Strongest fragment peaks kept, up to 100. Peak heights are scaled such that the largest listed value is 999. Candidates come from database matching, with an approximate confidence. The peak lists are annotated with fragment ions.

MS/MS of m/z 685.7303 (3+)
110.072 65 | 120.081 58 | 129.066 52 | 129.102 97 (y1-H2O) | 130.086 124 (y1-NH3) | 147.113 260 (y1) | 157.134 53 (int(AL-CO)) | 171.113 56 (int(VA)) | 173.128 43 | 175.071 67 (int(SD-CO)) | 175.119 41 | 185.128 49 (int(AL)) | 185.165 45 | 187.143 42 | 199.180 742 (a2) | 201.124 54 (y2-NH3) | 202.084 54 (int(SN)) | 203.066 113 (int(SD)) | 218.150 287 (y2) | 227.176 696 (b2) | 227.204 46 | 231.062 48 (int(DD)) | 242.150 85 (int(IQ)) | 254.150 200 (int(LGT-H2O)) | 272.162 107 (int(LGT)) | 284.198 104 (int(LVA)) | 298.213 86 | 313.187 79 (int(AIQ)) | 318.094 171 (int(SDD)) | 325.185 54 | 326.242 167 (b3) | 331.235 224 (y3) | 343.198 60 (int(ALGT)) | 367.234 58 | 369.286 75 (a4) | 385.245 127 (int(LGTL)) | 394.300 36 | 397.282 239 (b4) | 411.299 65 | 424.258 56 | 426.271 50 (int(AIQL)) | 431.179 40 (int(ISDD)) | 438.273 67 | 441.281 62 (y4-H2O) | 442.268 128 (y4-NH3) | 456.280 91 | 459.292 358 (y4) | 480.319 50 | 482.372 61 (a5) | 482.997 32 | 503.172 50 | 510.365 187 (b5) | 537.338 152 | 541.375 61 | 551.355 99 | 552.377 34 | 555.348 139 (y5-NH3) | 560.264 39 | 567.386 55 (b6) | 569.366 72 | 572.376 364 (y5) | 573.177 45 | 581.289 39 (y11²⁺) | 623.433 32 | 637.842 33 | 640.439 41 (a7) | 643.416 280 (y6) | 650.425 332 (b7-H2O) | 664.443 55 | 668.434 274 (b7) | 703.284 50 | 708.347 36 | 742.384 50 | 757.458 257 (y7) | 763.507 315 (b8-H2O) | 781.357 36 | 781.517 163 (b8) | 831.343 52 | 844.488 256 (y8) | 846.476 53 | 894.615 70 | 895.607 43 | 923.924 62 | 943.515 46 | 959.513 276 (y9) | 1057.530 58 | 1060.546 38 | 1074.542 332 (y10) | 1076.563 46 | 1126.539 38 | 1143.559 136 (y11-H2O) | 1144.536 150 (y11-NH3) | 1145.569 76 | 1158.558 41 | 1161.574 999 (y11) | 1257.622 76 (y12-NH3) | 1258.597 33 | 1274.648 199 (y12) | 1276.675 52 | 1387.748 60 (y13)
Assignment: LLVALGTLISDDSNAIQLAK - 0.99
Molecular formula: C91H159N23O30; Calculated mass: 2054.1623 Da; Mass error: +3.3 ppm; Intensity explained: 80%; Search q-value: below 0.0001; Organism: Mus musculus

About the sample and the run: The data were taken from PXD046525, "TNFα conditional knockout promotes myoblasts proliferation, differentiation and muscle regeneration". Sample species: Mus musculus. The sample: material: primary myoblasts; genotype: floxed control (Tnf flox); time: 2 days differentiation; extract: cytoplasmic protein fraction. Digestion: trypsin. Spectra were acquired by HCD fragmentation; the instrument was Orbitrap Exploris 480.